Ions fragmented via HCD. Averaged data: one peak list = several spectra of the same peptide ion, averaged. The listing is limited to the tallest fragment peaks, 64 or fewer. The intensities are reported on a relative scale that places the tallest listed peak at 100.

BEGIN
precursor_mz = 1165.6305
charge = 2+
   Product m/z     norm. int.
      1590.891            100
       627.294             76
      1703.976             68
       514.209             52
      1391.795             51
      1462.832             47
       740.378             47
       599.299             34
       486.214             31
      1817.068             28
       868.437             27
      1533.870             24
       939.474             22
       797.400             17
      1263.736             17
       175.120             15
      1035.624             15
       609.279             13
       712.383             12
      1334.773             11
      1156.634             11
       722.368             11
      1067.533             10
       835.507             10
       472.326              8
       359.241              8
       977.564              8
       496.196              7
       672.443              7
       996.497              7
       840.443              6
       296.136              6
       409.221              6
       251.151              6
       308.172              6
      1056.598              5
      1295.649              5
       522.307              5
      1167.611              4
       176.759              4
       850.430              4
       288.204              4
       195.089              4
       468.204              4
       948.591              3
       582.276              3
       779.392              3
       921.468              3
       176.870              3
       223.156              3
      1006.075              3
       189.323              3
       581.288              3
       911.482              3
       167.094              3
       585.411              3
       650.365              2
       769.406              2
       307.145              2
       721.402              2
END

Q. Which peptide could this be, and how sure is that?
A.
#1 SMTGHLLGAAGAVESIYSILALR (high, 99%)

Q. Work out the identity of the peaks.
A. 1590.891 is y_16 | 627.294 is b_6 | 1703.976 is y_17 | 514.209 is b_5 | 1391.795 is y_13 | 1462.832 is y_14 | 740.378 is b_7 | 599.299 is a_6 | 486.214 is a_5 | 1817.068 is y_18 | 868.437 is b_9 | 1533.870 is y_15 | 939.474 is b_10 | 797.400 is b_8 | 1263.736 is y_11 | 175.120 is y_1 | 1035.624 is y_9 | 609.279 is b_6-H2O | 712.383 is a_7 | 1334.773 is y_12 | 1156.634 is precursor-H2O^2 | 722.368 is b_7-H2O | 1067.533 is b_12 | 835.507 is y_7 | 472.326 is y_4 | 359.241 is y_3 | 977.564 is y_19^2 | 496.196 is b_5-H2O | 672.443 is y_6 | 996.497 is b_11 | 840.443 is a_9 | 296.136 is internal TGH | 409.221 is internal TGHL | 251.151 is internal HL | 308.172 is internal GHL | 1056.598 is y_21^2 | 1295.649 is b_14 | 850.430 is b_9-H2O | 288.204 is y_2 | 195.089 is internal GH | 948.591 is y_8 | 779.392 is b_8-H2O | 921.468 is b_10-H2O | 223.156 is internal HL-CO | 1006.075 is y_20^2 | 911.482 is a_10 | 167.094 is internal GH-CO | 585.411 is y_5 | 769.406 is a_8

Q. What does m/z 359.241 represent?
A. Assignment for m/z 359.241: y_3, i.e. the last 3 residues (ALR), charge 1+.

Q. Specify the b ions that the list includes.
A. b5, b6, b7, b8, b9, b10, b11, b12 and b14.

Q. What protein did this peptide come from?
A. 3-oxoacyl-[acyl-carrier-protein] synthase 2 (fabF, P0AAI5), residues 337 to 359.

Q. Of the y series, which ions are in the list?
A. y1, y2, y3, y4, y5, y6, y7, y8, y9, y11, y12, y13, y14, y15, y16, y17, y18, y19, y20 and y21.